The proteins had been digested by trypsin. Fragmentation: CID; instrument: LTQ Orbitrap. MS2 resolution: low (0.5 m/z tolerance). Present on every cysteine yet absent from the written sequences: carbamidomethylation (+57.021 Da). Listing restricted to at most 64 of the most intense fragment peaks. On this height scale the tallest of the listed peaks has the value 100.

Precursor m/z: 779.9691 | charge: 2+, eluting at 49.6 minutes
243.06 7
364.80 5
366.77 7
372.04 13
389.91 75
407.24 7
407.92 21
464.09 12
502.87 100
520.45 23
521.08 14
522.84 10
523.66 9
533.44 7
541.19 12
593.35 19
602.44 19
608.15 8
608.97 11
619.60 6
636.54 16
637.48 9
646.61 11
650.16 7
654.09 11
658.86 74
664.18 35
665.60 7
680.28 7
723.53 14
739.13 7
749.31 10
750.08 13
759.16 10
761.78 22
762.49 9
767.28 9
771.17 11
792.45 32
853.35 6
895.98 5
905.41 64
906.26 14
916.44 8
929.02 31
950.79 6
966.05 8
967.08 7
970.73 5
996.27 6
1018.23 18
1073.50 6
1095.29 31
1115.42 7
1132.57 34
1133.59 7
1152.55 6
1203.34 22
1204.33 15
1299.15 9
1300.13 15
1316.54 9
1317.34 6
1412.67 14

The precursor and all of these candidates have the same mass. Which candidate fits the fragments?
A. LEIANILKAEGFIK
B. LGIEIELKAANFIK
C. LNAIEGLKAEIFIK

Candidate A: LEIANILKAEGFIK. Series b and y, matched ions: 24 for A, 7 for B and 9 for C.

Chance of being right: 99%
Assignments: 407.24 y3, 464.09 y4, 541.19 b5, 593.35 y5, 602.44 y11^2, 654.09 b6, 658.86 y12^2, 664.18 y6, 723.53 y13^2, 749.31 b7-H2O, 767.28 b7, 771.17 prec-H2O^2, 792.45 y7, 905.41 y8, 906.26 y8 iso1, 1095.29 b10, 1115.42 y10-NH3, 1132.57 y10, 1133.59 y10 iso1, 1152.55 b11, 1316.54 y12, 1412.67 b13